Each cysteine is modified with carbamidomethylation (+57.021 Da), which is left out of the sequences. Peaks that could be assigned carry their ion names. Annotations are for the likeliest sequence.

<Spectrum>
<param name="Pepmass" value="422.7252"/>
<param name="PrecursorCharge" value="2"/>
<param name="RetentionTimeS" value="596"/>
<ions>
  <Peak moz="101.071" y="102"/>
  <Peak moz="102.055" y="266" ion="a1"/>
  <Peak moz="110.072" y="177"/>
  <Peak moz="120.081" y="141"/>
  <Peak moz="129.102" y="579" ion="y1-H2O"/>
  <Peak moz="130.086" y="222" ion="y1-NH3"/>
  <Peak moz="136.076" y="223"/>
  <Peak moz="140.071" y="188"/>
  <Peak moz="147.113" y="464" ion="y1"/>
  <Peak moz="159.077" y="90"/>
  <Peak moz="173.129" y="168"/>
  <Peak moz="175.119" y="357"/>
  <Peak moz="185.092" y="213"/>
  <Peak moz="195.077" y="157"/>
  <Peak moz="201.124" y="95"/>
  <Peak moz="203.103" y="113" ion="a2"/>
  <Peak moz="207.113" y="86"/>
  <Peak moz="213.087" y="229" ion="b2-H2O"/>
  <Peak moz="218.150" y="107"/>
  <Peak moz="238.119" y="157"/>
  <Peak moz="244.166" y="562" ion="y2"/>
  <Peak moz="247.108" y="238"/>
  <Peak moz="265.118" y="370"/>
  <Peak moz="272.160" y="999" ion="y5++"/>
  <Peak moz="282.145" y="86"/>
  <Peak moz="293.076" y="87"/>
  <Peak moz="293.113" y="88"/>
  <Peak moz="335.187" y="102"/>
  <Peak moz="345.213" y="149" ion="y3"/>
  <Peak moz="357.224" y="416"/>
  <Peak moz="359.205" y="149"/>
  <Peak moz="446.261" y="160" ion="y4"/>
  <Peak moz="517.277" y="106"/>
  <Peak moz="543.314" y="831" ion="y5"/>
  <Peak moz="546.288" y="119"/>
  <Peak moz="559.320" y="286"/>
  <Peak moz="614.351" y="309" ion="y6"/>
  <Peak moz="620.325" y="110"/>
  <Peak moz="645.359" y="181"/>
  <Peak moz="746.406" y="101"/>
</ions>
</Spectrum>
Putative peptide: ETAPTTPK (confidence 0.99)
Mods: none | Molecular formula: C36H61N9O14 | Precursor mass error: +2.4 ppm | Matched intensity: 51% | Cleavages seen: 6 of 7 | From protein: Proteoglycan 4 (PRG4, Q92954) | Organism: Homo sapiens | Neutral mass: 843.436 Da | Order not fixed by the main ion series: E1-T2

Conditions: The sample was sourced from Homo sapiens. The sample: material: blood plasma; clinical group: obesity; extract: undepleted plasma digest. Enzyme: trypsin. Fragmentation technique: HCD.